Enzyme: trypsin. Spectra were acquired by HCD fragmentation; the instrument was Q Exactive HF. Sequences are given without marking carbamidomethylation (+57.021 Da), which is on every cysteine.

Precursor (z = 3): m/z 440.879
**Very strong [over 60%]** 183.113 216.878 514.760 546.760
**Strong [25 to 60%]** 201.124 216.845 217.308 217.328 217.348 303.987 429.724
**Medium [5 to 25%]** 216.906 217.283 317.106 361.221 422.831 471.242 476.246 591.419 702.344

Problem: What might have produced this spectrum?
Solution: EVSM(+15.99)RPEDVSR 99%

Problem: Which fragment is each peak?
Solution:
ion	m/z
a2	201.124
y3	361.221
y7++	429.724
y4	476.246
y9-CH4SO++	514.760
y9++	546.760
y6	702.344